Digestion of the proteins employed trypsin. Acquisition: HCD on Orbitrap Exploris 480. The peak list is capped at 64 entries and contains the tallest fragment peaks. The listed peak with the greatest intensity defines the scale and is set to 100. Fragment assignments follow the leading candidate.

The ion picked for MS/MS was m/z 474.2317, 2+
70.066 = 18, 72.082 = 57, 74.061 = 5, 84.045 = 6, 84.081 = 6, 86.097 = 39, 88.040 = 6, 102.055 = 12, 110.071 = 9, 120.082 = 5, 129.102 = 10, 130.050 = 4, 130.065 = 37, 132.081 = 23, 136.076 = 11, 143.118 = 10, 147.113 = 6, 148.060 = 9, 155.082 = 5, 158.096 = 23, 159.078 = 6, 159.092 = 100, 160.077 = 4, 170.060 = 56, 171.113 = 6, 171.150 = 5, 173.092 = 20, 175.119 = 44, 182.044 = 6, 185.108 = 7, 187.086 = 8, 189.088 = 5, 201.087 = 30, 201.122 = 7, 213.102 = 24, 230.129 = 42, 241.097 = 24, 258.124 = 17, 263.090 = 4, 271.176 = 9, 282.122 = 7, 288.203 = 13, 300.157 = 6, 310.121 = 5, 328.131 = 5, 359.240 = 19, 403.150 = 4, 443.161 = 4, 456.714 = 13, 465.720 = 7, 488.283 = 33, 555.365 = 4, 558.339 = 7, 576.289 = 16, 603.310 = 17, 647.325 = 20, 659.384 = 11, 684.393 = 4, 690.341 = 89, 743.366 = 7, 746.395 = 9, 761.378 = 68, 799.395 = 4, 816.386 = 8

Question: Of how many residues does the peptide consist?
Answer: A total of 8 residues.

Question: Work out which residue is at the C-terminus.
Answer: Residue: arginine (R).

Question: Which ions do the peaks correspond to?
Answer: [(175.119, "y1+ +R"), (288.203, "y2+ +I"), (359.240, "y3+ +A"), (488.283, "y4+ +E"), (603.310, "y5+ +D"), (690.341, "y6+ +S"), (761.378, "y7+ +A"), (258.124, "b2+ +WA"), (271.176, "y2-NH3+"), (743.366, "y7-H2O+"), (230.129, "a2+"), (465.720, "precursor-NH3++"), (159.078, "int AS"), (173.092, "int EA-CO"), (201.087, "int EA"), (84.045, "immonium E-H2O"), (86.097, "immonium L/I"), (88.040, "immonium D"), (102.055, "immonium E"), (159.092, "immonium W")]

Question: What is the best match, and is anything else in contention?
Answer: WASDEAIR
P(correct): 0.99

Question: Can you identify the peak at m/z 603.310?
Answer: The peak at m/z 603.310 is y5+: the last 5 residues (DEAIR), charge 1+.